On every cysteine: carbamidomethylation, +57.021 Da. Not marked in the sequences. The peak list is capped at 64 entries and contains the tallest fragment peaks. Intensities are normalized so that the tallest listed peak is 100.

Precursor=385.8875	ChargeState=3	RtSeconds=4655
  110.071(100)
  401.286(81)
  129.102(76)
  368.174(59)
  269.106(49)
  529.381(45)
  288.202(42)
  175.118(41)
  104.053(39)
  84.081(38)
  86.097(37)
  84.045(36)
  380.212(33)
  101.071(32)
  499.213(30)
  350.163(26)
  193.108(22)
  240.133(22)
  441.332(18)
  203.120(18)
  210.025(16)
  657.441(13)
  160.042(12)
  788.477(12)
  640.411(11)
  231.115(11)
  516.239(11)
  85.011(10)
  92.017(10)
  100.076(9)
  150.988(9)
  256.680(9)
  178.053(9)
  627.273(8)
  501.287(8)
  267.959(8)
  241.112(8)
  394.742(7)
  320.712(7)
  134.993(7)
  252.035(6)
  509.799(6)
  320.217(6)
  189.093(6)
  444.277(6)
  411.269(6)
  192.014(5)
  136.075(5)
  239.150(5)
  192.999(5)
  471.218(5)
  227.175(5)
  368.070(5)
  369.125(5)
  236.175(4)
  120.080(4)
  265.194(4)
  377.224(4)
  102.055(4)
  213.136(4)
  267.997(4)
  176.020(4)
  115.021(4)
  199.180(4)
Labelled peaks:
m/z 175.12: y1 +R
m/z 288.20: y2 +L
m/z 401.29: y3 +L
m/z 529.38: y4 +K
m/z 265.19: y4(2+)
m/z 657.44: y5 +Q
m/z 788.48: y6 +M
m/z 394.74: y6(2+)
m/z 444.28: y7(2+) +V
m/z 509.80: y8(2+) +M
m/z 269.11: b2 +HM
m/z 368.17: b3 +V
m/z 499.21: b4 +M
m/z 627.27: b5 +Q
m/z 256.68: y4-NH3(2+)
m/z 640.41: y5-NH3
m/z 320.71: y5-NH3(2+)
m/z 501.29: y8-NH3(2+)
m/z 350.16: b3-H2O
m/z 241.11: a2
m/z 471.22: a4
m/z 380.21: precursor-NH3(3+)
m/z 199.18: internal LL-CO
m/z 203.12: internal MV-CO
m/z 227.18: internal LL
m/z 231.12: internal MV
m/z 84.05: imm Q-NH3
m/z 84.08: imm K-NH3
m/z 86.10: imm L/I
m/z 101.07: imm Q
m/z 104.05: imm M
m/z 110.07: imm H
Sequences that fit:
1. HMVMQKLLR 0.99
PTMs: none; Elemental formula: C50H90N16O11S2; Monoisotopic mass: 1154.6416 Da; Residues whose order the peaks leave open: none

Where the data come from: Species in the dataset: Homo sapiens and Mus musculus. Peptides were generated by digestion with trypsin. Acquisition instrument: Q Exactive.